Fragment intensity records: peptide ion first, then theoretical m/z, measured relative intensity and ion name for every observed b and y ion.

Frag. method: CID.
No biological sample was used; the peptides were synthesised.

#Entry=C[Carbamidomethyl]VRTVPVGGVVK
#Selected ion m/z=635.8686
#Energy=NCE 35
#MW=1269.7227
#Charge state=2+
m/z, abundance, label
1025.556, 100, b10
1124.625, 63, b11
926.488, 53, b9
616.324, 34, b5
463.747, 32, b9^2
812.445, 27, b7
655.414, 24, y7
246.181, 21, y2
513.282, 18, b10^2
855.530, 13, y9
459.293, 13, y5
869.466, 10, b8
562.816, 8, b11^2
357.192, 7, b6^2
416.207, 7, b3
506.319, 6, y10^2
517.255, 6, b4
402.271, 5, y4
754.482, 5, y8
345.250, 5, y3
435.237, 4, b8^2
260.106, 4, b2
713.376, 3, b6
558.361, 2, y6
1011.631, 2, y10
328.211, 2, y7^2
428.269, 2, y9^2
377.745, 1, y8^2

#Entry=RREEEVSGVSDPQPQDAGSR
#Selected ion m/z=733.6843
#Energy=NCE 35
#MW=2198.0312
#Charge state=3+
m/z, abundance, label
622.797, 100, b11^2
955.459, 64, y9
905.422, 13, b16^2
390.210, 7, y4
1244.587, 2, b11
521.767, 2, b9^2
472.233, 2, b8^2
671.323, 1, b12^2
350.672, 1, b5^2
700.337, 1, b5
565.283, 1, b10^2
943.459, 1, b8
633.295, 1, y6
313.210, 1, b2
1070.486, 1, y10
505.237, 1, y5
1012.967, 1, b19^2
478.233, 1, y9^2
886.438, 1, b7
579.263, 1, y11^2
443.723, 1, b7^2
400.206, 1, b6^2
1157.518, 1, y11
571.295, 1, b4
657.308, 1, y13^2
858.406, 1, y8
940.940, 1, b17^2
365.678, 1, y7^2
286.151, 1, b4^2
750.358, 1, y15^2
799.406, 1, b6
1042.528, 1, b9
1129.560, 1, b10
1313.608, 1, y13
319.172, 1, y3
847.908, 1, b15^2
442.252, 1, b3
1499.708, 1, y15
253.122, 1, y5^2
1400.640, 1, y14
262.151, 1, y2
969.451, 1, b18^2
317.151, 1, y6^2
1256.587, 1, y12
1628.751, 1, y16
221.630, 1, b3^2
1757.794, 1, y17
1341.639, 1, b12
735.353, 1, b13^2
730.348, 1, y7

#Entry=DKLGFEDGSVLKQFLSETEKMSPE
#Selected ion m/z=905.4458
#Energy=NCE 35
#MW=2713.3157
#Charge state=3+
m/z, abundance, label
1235.612, 100, b22^2
1236.104, 100, y22^2
1179.562, 26, y21^2
1192.096, 20, b21^2
1037.446, 14, y9
839.446, 13, b15^2
955.482, 12, y17^2
805.373, 12, b7
1126.576, 12, b20^2
1161.579, 11, b11
882.962, 11, b16^2
821.371, 10, y7
1150.530, 10, y10
1062.528, 10, b19^2
883.456, 9, y15^2
947.483, 8, b17^2
782.904, 8, b14^2
1048.495, 8, b10
1077.517, 7, y19^2
862.394, 6, b8
833.921, 6, y14^2
709.370, 5, b13^2
1012.996, 5, y18^2
1289.674, 5, b12
720.323, 4, y6
950.414, 4, y8
591.281, 4, y5
1284.139, 4, b23^2
1297.598, 4, y11
777.379, 4, y13^2
690.346, 4, b6
645.340, 4, b12^2
998.007, 4, b18^2
332.145, 3, y3
357.213, 3, b3
1425.657, 2, y12
949.426, 2, b9
561.303, 2, b5
713.332, 2, y12^2
1564.801, 2, b14
649.303, 1, y11^2
1417.732, 1, b13
411.189, 1, y7^2
1553.752, 1, y13
463.186, 1, y4
414.235, 1, b4
1677.885, 1, b15
519.226, 1, y9^2
1666.836, 1, y14
581.293, 1, b11^2
296.144, 1, y5^2
475.217, 1, b9^2
345.676, 1, b6^2
403.190, 1, b7^2
1909.958, 1, y17
1764.917, 1, b16
281.155, 1, b5^2
1893.959, 1, b17

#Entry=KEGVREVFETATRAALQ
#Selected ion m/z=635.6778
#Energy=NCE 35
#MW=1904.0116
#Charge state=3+
m/z, abundance, label
879.979, 100, b16^2
888.966, 54, y16^2
831.468, 37, y8
823.436, 32, b15^2
570.336, 23, b5
588.306, 21, b10^2
824.444, 16, y15^2
537.783, 10, b9^2
798.447, 10, b7
659.383, 9, y6
730.421, 8, y7
674.349, 7, b12^2
603.828, 7, y11^2
787.918, 6, b14^2
752.399, 5, b13^2
399.727, 4, b7^2
473.261, 4, b8^2
558.336, 4, y5
554.293, 4, y10^2
945.515, 3, b8
746.399, 3, y13^2
260.160, 3, y2
416.238, 3, y8^2
960.511, 2, y9
258.145, 2, b2
1074.558, 2, b9
668.349, 2, y12^2
699.378, 2, b6
1107.579, 1, y10
402.235, 1, y4
350.193, 1, b6^2
414.235, 1, b4
480.759, 1, y9^2
315.166, 1, b3
331.198, 1, y3
330.195, 1, y6^2
365.714, 1, y7^2
1175.605, 1, b10
1246.643, 1, b11
1206.648, 1, y11

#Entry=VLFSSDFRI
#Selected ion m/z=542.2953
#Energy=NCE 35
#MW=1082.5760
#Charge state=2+
m/z, abundance, label
871.431, 100, y7
724.362, 33, y6
436.219, 33, y7^2
213.160, 30, b2
476.748, 23, b8^2
637.330, 18, y5
435.271, 12, y3
360.228, 12, b3
550.298, 9, y4
447.260, 8, b4
534.292, 5, b5
649.319, 5, b6
952.489, 4, b8
492.761, 4, y8^2
288.203, 4, y2
984.515, 2, y8
796.388, 1, b7
362.685, 1, y6^2
319.169, 1, y5^2

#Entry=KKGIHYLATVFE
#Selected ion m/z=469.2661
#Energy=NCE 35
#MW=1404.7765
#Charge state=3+
m/z, abundance, label
629.869, 100, b11^2
556.335, 29, b10^2
295.129, 11, y2
148.060, 6, y1
420.758, 2, b7^2
506.801, 1, b9^2
456.277, 1, b8^2
394.197, 1, y3
639.348, 1, y11^2
566.282, 1, y5
564.362, 1, b5
495.245, 1, y4
364.216, 1, b6^2
282.684, 1, b5^2
257.197, 1, b2
679.366, 1, y6
427.303, 1, b4
842.429, 1, y7
727.425, 1, b6
840.509, 1, b7
314.219, 1, b3
1012.594, 1, b9
911.546, 1, b8
214.155, 1, b4^2
1111.662, 1, b10

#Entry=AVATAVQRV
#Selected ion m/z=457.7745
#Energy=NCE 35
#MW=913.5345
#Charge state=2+
m/z, abundance, label
399.235, 100, b8^2
501.314, 59, y4
744.436, 51, y7
414.235, 32, b5
372.722, 30, y7^2
673.399, 29, y6
402.246, 28, y3
572.352, 27, y5
171.113, 19, b2
513.303, 18, b6
343.198, 17, b4
274.187, 15, y2
242.150, 12, b3
641.362, 10, b7
797.463, 5, b8
337.203, 2, y6^2
422.256, 1, y8^2
286.679, 1, y5^2
251.161, 1, y4^2
843.505, 1, y8

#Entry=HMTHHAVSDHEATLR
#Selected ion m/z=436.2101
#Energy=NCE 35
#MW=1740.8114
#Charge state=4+
m/z, abundance, label
460.288, 100, y4
549.781, 77, y10^2
508.722, 76, b9^2
322.640, 72, b5^2
589.330, 64, y5
358.158, 59, b6^2
428.184, 59, b11^3
535.591, 59, y14^3
507.213, 55, b4
363.698, 48, y6^2
514.262, 45, y9^2
389.251, 37, y3
451.863, 28, b12^3
491.911, 27, y13^3
407.693, 23, b7^2
464.728, 23, y8^2
618.310, 22, y11^2
577.251, 22, b10^2
269.107, 18, b2
175.119, 16, y1
458.229, 14, y12^3
370.154, 12, b3
421.212, 9, y7^2
288.203, 7, y2
301.141, 6, b8^3
523.241, 6, b14^3
310.154, 5, y8^3
254.110, 4, b4^2
239.108, 4, b6^3
928.448, 4, y8
726.389, 3, y6
644.272, 3, b5
295.169, 3, y5^2
1016.437, 2, b9
451.208, 2, b8^2
366.856, 2, y10^3
195.129, 2, y3^2
715.309, 2, b6
814.378, 1, b7
339.484, 1, b9^3
272.131, 1, b7^3
677.291, 1, b12^2
686.839, 1, y12^2
841.416, 1, y7
1027.517, 1, y9
737.363, 1, y13^2
281.144, 1, y7^3
784.357, 1, b14^2
215.429, 1, b5^3
1098.554, 1, y10
901.410, 1, b8
135.057, 1, b2^2

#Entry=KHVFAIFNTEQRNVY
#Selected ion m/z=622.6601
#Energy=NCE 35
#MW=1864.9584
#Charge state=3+
m/z, abundance, label
842.950, 100, b14^2
843.488, 100, b7
793.415, 22, b13^2
529.793, 19, b9^2
594.314, 9, b10^2
679.352, 7, y5
585.781, 5, y9^2
658.343, 4, b11^2
736.394, 4, b12^2
696.419, 3, b6
182.081, 3, y1
808.395, 3, y6
551.294, 3, y4
422.247, 3, b7^2
909.442, 2, y7
479.269, 2, b8^2
512.246, 1, y8^2
512.298, 1, b4
751.375, 1, y12^2
365.230, 1, b3
583.335, 1, b5
1023.485, 1, y8
455.225, 1, y7^2
281.150, 1, y2
957.531, 1, b8
642.323, 1, y10^2
340.180, 1, y5^2
348.713, 1, b6^2
395.193, 1, y3
404.701, 1, y6^2
183.118, 1, b3^2
1058.578, 1, b9
1187.621, 1, b10
266.161, 1, b2
1170.554, 1, y9
292.171, 1, b5^2
1283.638, 1, y10
276.150, 1, y4^2